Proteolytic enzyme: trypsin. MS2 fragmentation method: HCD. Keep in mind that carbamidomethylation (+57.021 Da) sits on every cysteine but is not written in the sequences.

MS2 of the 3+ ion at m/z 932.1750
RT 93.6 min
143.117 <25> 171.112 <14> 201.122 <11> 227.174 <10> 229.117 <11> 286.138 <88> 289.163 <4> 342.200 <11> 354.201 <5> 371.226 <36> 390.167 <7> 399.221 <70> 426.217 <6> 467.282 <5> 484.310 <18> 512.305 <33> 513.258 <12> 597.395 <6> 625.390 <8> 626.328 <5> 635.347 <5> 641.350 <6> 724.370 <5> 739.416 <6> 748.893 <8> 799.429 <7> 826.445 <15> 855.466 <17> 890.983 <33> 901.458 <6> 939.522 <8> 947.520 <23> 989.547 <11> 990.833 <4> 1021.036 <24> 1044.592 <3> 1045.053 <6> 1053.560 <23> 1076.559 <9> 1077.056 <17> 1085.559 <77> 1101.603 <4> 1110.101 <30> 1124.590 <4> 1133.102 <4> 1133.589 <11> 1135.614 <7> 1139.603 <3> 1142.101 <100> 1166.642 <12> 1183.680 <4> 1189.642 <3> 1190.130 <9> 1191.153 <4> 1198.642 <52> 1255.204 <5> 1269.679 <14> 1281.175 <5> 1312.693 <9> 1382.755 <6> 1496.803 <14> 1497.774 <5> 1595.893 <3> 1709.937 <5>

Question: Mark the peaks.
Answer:
289.16  y3
426.22  y4
513.26  y5
626.33  y6
739.42  y7
826.45  y8
939.52  y9
1269.68  y12
635.35  y12^2+
1382.76  y13
1496.80  y14
748.89  y14^2+
1595.89  y15
1709.94  y16
855.47  y16^2+
890.98  y17^2+
947.52  y18^2+
1021.04  y19^2+
1085.56  y20^2+
1142.10  y21^2+
1198.64  y22^2+
1255.20  y23^2+
1312.69  y24^2+
171.11  b2
286.14  b3
399.22  b4
512.31  b5
625.39  b6
901.46  b8
1053.56  y20-CH4SO^2+
1076.56  y20-H2O^2+
1077.06  y20-NH3^2+
1110.10  y21-CH4SO^2+
1133.59  y21-NH3^2+
1166.64  y22-CH4SO^2+
1189.64  y22-H2O^2+
1190.13  y22-NH3^2+
1133.10  b21-NH3^2+
143.12  a2
371.23  a4
484.31  a5
597.40  a6
201.12  internal-LS
227.17  internal-II
229.12  internal-ID
342.20  internal-IDI
390.17  internal-IEM(ox)

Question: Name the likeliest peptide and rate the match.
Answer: GIDIIIEM(ox)LANVNLSKDLSLLSHGGR, confident

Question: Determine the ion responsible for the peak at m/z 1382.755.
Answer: m/z 1382.755 represents y13, namely the last 13 residues (LSKDLSLLSHGGR), charge 1+.

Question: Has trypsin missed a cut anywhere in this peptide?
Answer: 1 left uncut: after K16.

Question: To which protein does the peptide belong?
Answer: Quinone oxidoreductase (CRYZ, Q08257), residues 217 to 242.